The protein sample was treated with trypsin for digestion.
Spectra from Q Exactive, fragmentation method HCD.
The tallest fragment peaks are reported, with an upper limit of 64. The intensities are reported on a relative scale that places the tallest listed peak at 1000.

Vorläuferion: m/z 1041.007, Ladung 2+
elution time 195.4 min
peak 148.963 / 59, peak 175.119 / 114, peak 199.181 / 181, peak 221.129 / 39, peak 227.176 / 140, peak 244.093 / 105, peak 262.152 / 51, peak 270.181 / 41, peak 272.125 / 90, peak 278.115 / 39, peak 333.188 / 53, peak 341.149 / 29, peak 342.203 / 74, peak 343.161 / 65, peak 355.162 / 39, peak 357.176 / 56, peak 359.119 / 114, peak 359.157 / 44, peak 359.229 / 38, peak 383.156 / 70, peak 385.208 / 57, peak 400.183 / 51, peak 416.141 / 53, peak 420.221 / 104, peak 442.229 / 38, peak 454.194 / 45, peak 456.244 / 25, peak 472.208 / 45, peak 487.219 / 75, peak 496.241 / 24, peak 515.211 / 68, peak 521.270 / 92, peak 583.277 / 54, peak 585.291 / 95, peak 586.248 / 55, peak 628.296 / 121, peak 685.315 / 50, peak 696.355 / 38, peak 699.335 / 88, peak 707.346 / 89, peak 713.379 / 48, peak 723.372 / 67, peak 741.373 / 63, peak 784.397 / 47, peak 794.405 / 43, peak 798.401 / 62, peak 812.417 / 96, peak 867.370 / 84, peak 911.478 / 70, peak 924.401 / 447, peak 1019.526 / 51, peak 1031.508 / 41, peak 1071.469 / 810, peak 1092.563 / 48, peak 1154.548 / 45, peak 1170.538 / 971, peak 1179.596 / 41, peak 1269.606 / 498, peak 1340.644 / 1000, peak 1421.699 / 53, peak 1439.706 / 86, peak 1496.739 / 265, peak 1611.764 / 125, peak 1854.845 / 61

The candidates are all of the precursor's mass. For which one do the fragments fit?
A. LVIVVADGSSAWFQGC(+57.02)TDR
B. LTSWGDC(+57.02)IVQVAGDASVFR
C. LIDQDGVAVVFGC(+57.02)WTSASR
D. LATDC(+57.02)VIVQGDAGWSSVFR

LIDQDGVAVVFGC(+57.02)WTSASR (C). Matching b and y ions: 1 for A, 2 for B, 21 for C and 2 for D.

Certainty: 99%
Fragment matches: 175.119: y1, 199.181: a2, 227.176: b2, 244.093: int. DQ, 262.152: y2, 270.181: int. VAV, 272.125: int. DGV, 333.188: y3, 342.203: b3, 343.161: int. DGVA, 357.176: int. IDQ, 359.119: int. DQD, 400.183: int. QDGV, 416.141: int. DQDG, 420.221: y4, 472.208: int. IDQD, 521.270: y5, 585.291: b5, 707.346: y6, 713.379: a7, 723.372: b7-H2O, 741.373: b7, 794.405: b8-H2O, 812.417: b8, 911.478: b9, 924.401: y8, 1071.469: y9, 1170.538: y10, 1269.606: y11, 1340.644: y12, 1421.699: y13-H2O, 1439.706: y13, 1496.739: y14, 1611.764: y15, 1854.845: y17